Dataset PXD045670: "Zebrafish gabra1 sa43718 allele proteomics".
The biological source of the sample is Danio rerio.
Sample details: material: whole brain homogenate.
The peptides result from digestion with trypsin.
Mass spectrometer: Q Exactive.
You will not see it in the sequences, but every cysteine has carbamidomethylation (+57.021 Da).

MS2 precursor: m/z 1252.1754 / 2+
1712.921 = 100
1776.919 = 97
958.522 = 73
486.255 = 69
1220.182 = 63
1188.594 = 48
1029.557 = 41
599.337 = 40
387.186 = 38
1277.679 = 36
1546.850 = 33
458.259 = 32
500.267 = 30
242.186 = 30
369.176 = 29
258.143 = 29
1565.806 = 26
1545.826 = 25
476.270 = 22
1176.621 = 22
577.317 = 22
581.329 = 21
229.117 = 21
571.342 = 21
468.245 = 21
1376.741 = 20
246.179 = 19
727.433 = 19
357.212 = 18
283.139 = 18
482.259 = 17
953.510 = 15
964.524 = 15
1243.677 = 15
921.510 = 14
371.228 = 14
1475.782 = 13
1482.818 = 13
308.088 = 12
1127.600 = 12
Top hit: VETGVLKPGM[Oxidation]VVTFAPANVTTEVK [99%]
Theoretical neutral mass: 2502.3404 Da; Precursor error: -1.6 ppm; Bond coverage: 13 of 23; Protein: Elongation factor 1-alpha (eef1a, Q92005); Protein positions: 267-290; Organism: Danio rerio; Order not fixed by the main ion series: V1-E2, T3-G4, P8-V11, P16-V19, T21-E22, V23-K24
Assignments:
1712.921 = 100 [y17-CH4SO]
1776.919 = 97 [y17]
958.522 = 73 [y9]
486.255 = 69 [b5]
1220.182 = 63 [unknown]
1188.594 = 48 [unknown]
1029.557 = 41 [y10]
599.337 = 40 [b6]
387.186 = 38 [b4]
1277.679 = 36 [y12]
1546.850 = 33 [unknown]
458.259 = 32 [y4-H2O]
500.267 = 30 [unknown]
242.186 = 30 [internal LK]
369.176 = 29 [b4-H2O]
258.143 = 29 [internal TGV]
1565.806 = 26 [unknown]
1545.826 = 25 [b15]
476.270 = 22 [y4]
1176.621 = 22 [y11]
577.317 = 22 [y5]
581.329 = 21 [b6-H2O]
229.117 = 21 [b2]
571.342 = 21 [a6]
468.245 = 21 [b5-H2O]
1376.741 = 20 [y13]
246.179 = 19 [y2]
727.433 = 19 [b7]
357.212 = 18 [y3-H2O]
283.139 = 18 [internal PAN]
482.259 = 17 [unknown]
953.510 = 15 [unknown]
964.524 = 15 [unknown]
1243.677 = 15 [unknown]
921.510 = 14 [unknown]
371.228 = 14 [internal TGVL]
1475.782 = 13 [unknown]
1482.818 = 13 [unknown]
308.088 = 12 [unknown]
1127.600 = 12 [b11]